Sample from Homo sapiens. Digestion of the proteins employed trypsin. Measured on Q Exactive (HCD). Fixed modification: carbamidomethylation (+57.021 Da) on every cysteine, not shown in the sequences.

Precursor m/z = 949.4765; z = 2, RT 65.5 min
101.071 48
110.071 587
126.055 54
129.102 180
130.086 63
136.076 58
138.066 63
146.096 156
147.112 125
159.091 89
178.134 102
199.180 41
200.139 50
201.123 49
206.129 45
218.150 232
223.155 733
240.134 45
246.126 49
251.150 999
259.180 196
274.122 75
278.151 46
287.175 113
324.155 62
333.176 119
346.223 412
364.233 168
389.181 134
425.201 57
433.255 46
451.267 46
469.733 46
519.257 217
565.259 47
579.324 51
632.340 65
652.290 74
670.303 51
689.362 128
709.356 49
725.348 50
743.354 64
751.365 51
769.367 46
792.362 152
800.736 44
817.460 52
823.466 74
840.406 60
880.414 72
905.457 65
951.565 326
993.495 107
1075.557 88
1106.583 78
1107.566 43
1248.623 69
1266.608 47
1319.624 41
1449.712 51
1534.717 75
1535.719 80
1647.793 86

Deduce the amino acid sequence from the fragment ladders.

The precursor's neutral mass is 1896.938 Da, given m/z 949.4765 and charge 2+.

y series | from C-terminus | start H2O + H+ (19.018):
y1 147.112: +128.094 = K
y2 218.150: +71.038 = A
y3 333.176: +115.026 = D
y4 519.257: +186.081 = W
y5 632.340: +113.083 = L/I
y6 792.362: +160.022 = C(+57.02)
y7 905.457: +113.095 = L/I
y9 1075.557: +170.100 = maybe A + V, or G + L/I; order not shown
y11 1319.624: +244.067 = maybe D + E; order not shown
y 1534.717: +215.093 = maybe N + T, or Q + S; order not shown
y 1647.793: +113.076 = L/I
MH+ minus the last y ion: 250.15 = maybe H + L/I; order not shown

b series, read from the N-terminus, beginning at a proton (1.007):
b2 251.150: +250.143 = maybe H + L/I; order not shown
b3 364.233: +113.083 = L/I
b4 451.267: +87.034 = S
b 579.324: +128.057 = maybe Q, or A + G; order not shown
b 880.414: +301.090 = maybe D + W; order not shown
b 993.495: +113.081 = L/I
b 1106.583: +113.088 = L/I
b 1266.608: +160.025 = C(+57.02)

Across the two ladders, b 880.414 to the complement of y 1075.557: 57.02 = G

These steps get as far as [gap 250.143]LS[gap 128.057][gap 244.067]GLLCLWDAK, leaving the gaps open. Any L could be I.

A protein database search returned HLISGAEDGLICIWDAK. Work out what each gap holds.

250.143 = HL (calculated 250.143)
128.057 = GA (calculated 128.059)
244.067 = ED (calculated 244.070)
Its calculated mass is 1896.940 Da, and the precursor gives 1896.938.

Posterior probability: 0.99
Identified fragments: 251.150 is b2, 223.155 is a2, 110.071 is imm(H), 346.223 is b3-H2O, 218.150 is y2, 519.257 is y4, 129.102 is y1-H2O, 364.233 is b3, 792.362 is y6, 147.112 is y1, 333.176 is y3, 993.495 is b10, 159.091 is imm(W), 1075.557 is y9, 1647.793 is y15, 1535.719 is y14 isotope, 1106.583 is b11, 1534.717 is y14, 274.122 is internal IC, 880.414 is b9, 632.340 is y5, 905.457 is y7, 130.086 is y1-NH3, 579.324 is b6, 200.139 is y2-H2O, 246.126 is internal IC-CO, 201.123 is y2-NH3, 1266.608 is b12, 451.267 is b4, 433.255 is b4-H2O, 1319.624 is y11